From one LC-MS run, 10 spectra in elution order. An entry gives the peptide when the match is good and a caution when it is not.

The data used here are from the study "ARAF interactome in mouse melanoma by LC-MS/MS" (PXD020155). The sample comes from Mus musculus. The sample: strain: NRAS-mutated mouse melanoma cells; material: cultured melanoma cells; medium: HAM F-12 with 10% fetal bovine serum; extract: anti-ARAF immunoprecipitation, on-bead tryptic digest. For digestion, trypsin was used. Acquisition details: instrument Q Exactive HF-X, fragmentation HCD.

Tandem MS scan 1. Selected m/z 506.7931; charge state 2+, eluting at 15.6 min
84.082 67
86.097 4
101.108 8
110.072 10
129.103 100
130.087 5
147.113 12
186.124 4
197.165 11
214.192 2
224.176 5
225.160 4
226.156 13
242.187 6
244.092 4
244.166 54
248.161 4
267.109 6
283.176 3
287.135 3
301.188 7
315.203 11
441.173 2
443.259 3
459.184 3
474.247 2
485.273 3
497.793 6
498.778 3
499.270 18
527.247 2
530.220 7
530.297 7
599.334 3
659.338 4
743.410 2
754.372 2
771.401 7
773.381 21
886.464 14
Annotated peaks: 84.082 [imm(K-NH3)]; 86.097 [imm(L/I)]; 101.108 [imm(K)]; 110.072 [imm(H)]; 129.103 [y1-H2O]; 130.087 [y1-NH3]; 147.113 [y1]; 248.161 [y2]; 267.109 [b2]; 497.793 [precursor-H2O(2+)]
Proposed peptide: HEEKLKTK - 0.65
Likely interfering peptide: KLNESQAPK (2+, m/z 507.78): 242.187 [b2]; 244.166 [y2]; 315.203 [y3]; 443.259 [y4]; 485.273 [b4]; 530.297 [y5]; 659.338 [y6]; 771.401 [b7]; 773.381 [y7]; 886.464 [y8]

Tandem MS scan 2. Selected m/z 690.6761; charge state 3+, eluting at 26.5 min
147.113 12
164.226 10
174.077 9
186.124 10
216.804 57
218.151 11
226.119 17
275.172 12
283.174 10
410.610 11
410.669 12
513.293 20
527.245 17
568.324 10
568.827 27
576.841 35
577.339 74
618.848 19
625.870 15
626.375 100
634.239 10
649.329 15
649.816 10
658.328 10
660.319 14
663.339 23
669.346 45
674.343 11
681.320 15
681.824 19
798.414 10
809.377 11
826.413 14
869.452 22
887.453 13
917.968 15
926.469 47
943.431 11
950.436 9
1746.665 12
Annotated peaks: 147.113 [y1]; 186.124 [y2-H2O]; 275.172 [y3]; 618.848 [y11(2+)]; 669.346 [precursor-CH4SO(3+)]; 869.452 [y16(2+)]; 917.968 [y17-NH3(2+)]; 926.469 [y17(2+)]
Proposed peptide: AM(+15.99)NGESLDGRQIRVDHAGK - 0.90
Mass error: -0.4 ppm
Share of listed intensity explained: 22%
Species: Mus musculus

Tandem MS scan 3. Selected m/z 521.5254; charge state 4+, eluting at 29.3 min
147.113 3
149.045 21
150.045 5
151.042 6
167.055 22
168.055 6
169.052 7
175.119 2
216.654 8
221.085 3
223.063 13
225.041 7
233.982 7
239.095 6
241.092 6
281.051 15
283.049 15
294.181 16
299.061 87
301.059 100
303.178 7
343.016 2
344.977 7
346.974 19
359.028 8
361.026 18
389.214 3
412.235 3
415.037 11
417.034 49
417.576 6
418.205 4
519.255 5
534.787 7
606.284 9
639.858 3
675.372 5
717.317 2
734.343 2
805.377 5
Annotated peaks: 175.119 [y1]; 303.178 [y3]; 389.214 [b10(3+)]; 418.205 [y4]; 519.255 [y5]; 534.787 [b9(2+)]; 606.284 [y6]; 639.858 [b11(2+)]; 675.372 [b12(2+)]; 717.317 [y7-NH3]; 734.343 [y7]; 805.377 [y8]
Proposed peptide: KNGFTLHRNPIAQSTDGAR - 0.90
Mass error: +0.3 ppm
Share of listed intensity explained: 10%
Species: Mus musculus

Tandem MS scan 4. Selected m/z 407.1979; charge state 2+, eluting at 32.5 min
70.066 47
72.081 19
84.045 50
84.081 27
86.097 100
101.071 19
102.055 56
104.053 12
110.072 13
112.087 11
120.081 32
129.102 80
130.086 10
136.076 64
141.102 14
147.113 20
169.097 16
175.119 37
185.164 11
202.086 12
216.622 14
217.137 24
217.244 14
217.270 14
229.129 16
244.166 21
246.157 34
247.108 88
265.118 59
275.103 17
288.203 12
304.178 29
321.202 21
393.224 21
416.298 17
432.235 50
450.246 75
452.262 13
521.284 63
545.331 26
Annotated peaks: 84.045 [imm(E-H2O)]; 102.055 [a1]; 112.087 [imm(R-NH3)]; 120.081 [imm(F)]; 136.076 [imm(Y)]; 175.119 [y1]; 229.129 [y2-NH3]; 246.157 [y2]; 265.118 [a2]; 275.103 [b2-H2O]; 393.224 [y3]; 432.235 [y4-H2O]; 450.246 [y4]; 521.284 [y5]
Proposed peptide: EYAGFAR - 0.99
Mass error: -0.6 ppm
Share of listed intensity explained: 46%
Species: Mus musculus

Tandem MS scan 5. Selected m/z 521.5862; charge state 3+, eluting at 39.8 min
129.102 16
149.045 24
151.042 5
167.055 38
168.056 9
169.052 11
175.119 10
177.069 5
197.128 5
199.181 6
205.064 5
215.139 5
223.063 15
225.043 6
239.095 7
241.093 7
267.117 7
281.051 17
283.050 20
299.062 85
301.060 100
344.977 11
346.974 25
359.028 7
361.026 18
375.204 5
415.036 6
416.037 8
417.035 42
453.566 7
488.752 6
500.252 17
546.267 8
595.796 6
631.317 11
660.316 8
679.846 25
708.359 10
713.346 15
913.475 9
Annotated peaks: 175.119 [y1]; 177.069 [a2]; 205.064 [b2]; 453.566 [y13(3+)]; 488.752 [y9(2+)]; 500.252 [precursor-CH4SO(3+)]; 546.267 [y10(2+)]; 631.317 [y12(2+)]; 679.846 [y13(2+)]; 708.359 [y14(2+)]
Proposed peptide: M(+15.99)GPGIDRISGAGMER - 0.90
Mass error: +1.7 ppm
Share of listed intensity explained: 16%
Species: Mus musculus

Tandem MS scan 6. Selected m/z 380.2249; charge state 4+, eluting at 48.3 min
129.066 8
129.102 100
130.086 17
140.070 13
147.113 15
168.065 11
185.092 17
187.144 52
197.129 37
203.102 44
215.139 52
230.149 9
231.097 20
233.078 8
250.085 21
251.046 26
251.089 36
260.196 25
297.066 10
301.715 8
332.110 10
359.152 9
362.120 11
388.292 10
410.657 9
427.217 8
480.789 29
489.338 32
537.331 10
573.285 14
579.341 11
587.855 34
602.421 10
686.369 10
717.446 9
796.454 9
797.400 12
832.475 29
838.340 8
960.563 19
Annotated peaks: 129.102 [y1-H2O]; 130.086 [y1-NH3]; 147.113 [y1]; 187.144 [int IT-CO]; 197.129 [int IT-H2O]; 203.102 [a2]; 215.139 [int IT]; 230.149 [int TK]; 231.097 [b2]; 260.196 [y2]; 301.715 [y5(2+)]; 388.292 [y3]; 427.217 [b4-H2O]; 480.789 [y8(2+)]; 489.338 [y4]; 537.331 [y9(2+)]; 579.341 [y10-NH3(2+)]; 587.855 [y10(2+)]; 602.421 [y5]; 717.446 [y6]; 832.475 [y7]; 960.563 [y8]
Proposed peptide: TEITLKDDLTKLK - 0.99
Mass error: -0.5 ppm
Share of listed intensity explained: 70%
Species: Mus musculus

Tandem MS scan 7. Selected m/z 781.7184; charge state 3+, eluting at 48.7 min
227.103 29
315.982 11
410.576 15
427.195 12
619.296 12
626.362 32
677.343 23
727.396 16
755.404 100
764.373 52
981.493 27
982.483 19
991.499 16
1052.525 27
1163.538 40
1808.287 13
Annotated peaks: 227.103 [int EP]; 619.296 [b12(2+)]; 626.362 [b6]; 677.343 [y7]; 755.404 [b7]; 764.373 [y8]; 981.493 [b9]; 991.499 [y11]; 1052.525 [b10]; 1163.538 [y13]
Proposed peptide: REGLVAEPEAQGDGGLSGSSLGEK - 0.90
Mass error: -0.7 ppm
Share of listed intensity explained: 81%
Species: Mus musculus

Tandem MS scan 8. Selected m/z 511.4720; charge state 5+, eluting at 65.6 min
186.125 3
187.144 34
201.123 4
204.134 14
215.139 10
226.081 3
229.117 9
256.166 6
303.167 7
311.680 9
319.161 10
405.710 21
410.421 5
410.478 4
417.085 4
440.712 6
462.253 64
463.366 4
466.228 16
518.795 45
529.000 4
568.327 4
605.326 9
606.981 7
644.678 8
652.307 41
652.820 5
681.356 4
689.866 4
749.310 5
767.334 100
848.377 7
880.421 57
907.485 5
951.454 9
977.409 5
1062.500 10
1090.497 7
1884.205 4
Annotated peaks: 187.144 [a2]; 215.139 [b2]; 303.167 [y5-NH3(2+)]; 311.680 [y5(2+)]; 405.710 [y7(2+)]; 462.253 [y8(2+)]; 518.795 [y9(2+)]; 568.327 [y10(2+)]; 605.326 [y5-NH3]; 652.820 [b12(2+)]; 681.356 [y12-NH3(2+)]; 689.866 [y12(2+)]; 1062.500 [b10]
Proposed peptide: TIIDKSSEMGIENVILGMPHRGR - 0.90
Mass error: +1.3 ppm
Share of listed intensity explained: 40%
Species: Mus musculus

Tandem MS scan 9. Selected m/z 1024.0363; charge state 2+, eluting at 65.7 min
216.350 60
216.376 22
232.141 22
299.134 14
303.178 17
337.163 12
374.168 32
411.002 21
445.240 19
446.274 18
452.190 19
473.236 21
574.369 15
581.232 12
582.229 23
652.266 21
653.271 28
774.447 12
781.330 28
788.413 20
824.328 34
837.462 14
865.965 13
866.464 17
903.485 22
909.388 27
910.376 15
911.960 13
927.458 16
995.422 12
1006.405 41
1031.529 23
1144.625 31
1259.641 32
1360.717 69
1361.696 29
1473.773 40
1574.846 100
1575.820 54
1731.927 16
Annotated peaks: 232.141 [y2]; 299.134 [b3-H2O]; 374.168 [b4]; 445.240 [a5]; 446.274 [y4]; 473.236 [b5]; 574.369 [y5]; 774.447 [y7]; 788.413 [b8]; 837.462 [y15(2+)]; 865.965 [y16(2+)]; 866.464 [y16(2+) 13C]; 903.485 [y8]; 1031.529 [y9]; 1144.625 [y10]; 1259.641 [y11]; 1360.717 [y12]; 1473.773 [y13]; 1574.846 [y14]
Proposed peptide: STQGVTLTDLQEAEKTIGR - 0.99
Mass error: -0.6 ppm
Share of listed intensity explained: 51%
Species: Mus musculus

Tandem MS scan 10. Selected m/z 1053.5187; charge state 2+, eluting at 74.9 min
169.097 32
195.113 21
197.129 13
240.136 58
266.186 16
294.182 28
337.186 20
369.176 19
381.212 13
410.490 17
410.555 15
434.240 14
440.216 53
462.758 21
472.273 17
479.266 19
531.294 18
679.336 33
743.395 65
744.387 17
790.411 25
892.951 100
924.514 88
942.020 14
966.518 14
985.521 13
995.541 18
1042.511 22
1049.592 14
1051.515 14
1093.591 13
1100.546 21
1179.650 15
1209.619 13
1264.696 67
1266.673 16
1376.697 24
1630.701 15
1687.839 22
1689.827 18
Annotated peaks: 369.176 [int PSSP]; 472.273 [y4]; 743.395 [y7]; 892.951 [y16(2+)]; 985.521 [y9]; 1100.546 [y10]; 1376.697 [y12]; 1687.839 [y15]
Proposed peptide: YSAPPDVYLDEIPSSPEVK - 0.90
Mass error: +1.1 ppm
Share of listed intensity explained: 27%
Species: Mus musculus